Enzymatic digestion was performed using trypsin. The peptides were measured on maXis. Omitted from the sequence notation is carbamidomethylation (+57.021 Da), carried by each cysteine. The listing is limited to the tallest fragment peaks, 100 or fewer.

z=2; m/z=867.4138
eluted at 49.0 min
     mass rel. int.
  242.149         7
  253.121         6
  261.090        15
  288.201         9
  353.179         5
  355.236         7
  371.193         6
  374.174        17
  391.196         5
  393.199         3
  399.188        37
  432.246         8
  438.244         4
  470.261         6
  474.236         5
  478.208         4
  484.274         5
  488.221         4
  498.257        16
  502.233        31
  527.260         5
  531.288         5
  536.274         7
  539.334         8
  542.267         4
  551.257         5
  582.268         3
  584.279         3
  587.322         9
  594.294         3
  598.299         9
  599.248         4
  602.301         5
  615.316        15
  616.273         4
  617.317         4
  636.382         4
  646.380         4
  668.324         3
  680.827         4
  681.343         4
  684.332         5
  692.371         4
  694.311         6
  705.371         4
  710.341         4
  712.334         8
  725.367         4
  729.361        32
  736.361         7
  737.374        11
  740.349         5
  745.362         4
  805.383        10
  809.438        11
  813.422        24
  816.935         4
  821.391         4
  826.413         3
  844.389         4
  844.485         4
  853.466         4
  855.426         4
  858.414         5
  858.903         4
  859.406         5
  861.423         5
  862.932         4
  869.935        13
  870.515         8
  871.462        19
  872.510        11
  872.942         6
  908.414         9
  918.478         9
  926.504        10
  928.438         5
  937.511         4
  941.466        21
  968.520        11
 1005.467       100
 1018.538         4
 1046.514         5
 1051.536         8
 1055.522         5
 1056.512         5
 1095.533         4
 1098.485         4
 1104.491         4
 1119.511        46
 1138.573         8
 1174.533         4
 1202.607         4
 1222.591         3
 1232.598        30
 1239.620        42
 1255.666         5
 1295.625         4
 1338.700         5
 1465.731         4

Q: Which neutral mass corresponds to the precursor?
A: That works out to 1732.813 Da: (m/z − 1.00728) × 2.

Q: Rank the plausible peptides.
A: MELQLNPGDSVM[Oxidation]DIR
Chance of being right: 99%
Competing matches: nothing close

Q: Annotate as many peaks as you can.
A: [(288.201, "y2"), (736.361, "y6"), (908.414, "y8"), (1005.467, "y9"), (1119.511, "y10"), (1232.598, "y11"), (680.827, "y12 2+"), (737.374, "y13 2+"), (261.090, "b2"), (374.174, "b3"), (502.233, "b4"), (615.316, "b5"), (729.361, "b6"), (826.413, "b7"), (941.466, "y9-CH4SO"), (551.257, "y10-H2O 2+"), (705.371, "y13-CH4SO 2+"), (712.334, "b6-NH3"), (474.236, "a4"), (587.322, "a5"), (858.414, "prec-H2O 2+"), (858.903, "prec-NH3 2+"), (353.179, "int ELQ-H2O"), (355.236, "int LQL"), (371.193, "int ELQ"), (484.274, "int ELQL"), (859.406, "prec-NH3 2+ iso1")]

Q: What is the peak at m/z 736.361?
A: m/z 736.361 = y6; the last 6 residues (SVMDIR), charge 1+.

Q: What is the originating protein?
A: Clustered mitochondria protein (FMT, F4J5S1), residues 120 to 134 (shared; other genes: 4).

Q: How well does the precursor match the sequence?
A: Expected m/z 867.4135; deviation +0.4 ppm.

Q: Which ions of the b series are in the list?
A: b2, b3, b4, b5, b6 and b7.